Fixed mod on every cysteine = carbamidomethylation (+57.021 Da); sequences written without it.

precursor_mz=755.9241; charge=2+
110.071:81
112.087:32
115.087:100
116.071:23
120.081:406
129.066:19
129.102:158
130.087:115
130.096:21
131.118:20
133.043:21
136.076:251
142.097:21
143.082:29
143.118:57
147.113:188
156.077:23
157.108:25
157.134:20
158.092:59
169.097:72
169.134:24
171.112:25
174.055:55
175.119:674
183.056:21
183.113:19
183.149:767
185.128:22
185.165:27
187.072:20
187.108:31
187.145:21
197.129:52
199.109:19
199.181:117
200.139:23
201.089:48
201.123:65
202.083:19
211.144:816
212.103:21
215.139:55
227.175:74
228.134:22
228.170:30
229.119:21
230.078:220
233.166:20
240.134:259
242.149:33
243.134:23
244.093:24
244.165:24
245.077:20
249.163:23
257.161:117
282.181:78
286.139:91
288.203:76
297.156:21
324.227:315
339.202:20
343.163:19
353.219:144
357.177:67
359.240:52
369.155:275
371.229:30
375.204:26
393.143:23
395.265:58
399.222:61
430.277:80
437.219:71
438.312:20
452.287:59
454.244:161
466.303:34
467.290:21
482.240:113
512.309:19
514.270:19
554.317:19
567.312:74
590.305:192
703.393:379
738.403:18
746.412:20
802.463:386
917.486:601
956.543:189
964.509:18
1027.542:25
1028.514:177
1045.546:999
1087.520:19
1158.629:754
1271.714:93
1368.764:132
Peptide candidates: {"AAPLLQDVLCAALR": 0.99}
Precursor error: -0.1 ppm | Intensity explained: 68% | Cleavages seen: 12 of 13 | Neutral mass: 1509.834 Da | Order not shown by the fragments: none
Ion assignments:
* 1045.55 = y9
* 211.14 = internal PL
* 183.15 = internal PL-CO
* 1158.63 = y10
* 175.12 = y1
* 917.49 = y8
* 802.46 = y7
* 703.39 = y6
* 324.23 = internal PLL
* 240.13 = b3
* 590.31 = y5
* 1028.51 = y9-NH3
* 353.22 = b4
* 1368.76 = y12
* 199.18 = internal LL-CO
* 115.09 = a2
* 1271.71 = y11
* 430.28 = y4
* 282.18 = internal APL
* 288.20 = y2
* 227.18 = internal LL
* 567.31 = internal PLLQD
* 169.10 = internal AP
* 357.18 = internal LQD
* 158.09 = y1-NH3
* 452.29 = internal PLLQ
* 395.27 = internal APLL
* 359.24 = y3
* 466.30 = b5
* 242.15 = internal LQ
* 112.09 = Imm-R-NH3
* 143.08 = b2
* 1027.54 = y9-H2O
* 157.11 = y1-H2O
* 244.09 = internal QD
* 185.13 = internal AL
* 133.04 = Imm-C(cam)
* 157.13 = internal AL-CO
* 343.16 = internal QDV
* 514.27 = y9-H2O^2

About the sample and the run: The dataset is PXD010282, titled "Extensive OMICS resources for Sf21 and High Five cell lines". The study covers Spodoptera frugiperda and Trichoplusia ni. Sample details: strain: Sf21; material: cells; extract: tryptic peptides, high pH reversed-phase prefractionated; method: MaxQuant Andromeda peak list, HCD FTMS. Cleaved with trypsin. Peaks come from MaxQuant's processed lists, in which most multiply charged fragments are given as 1+.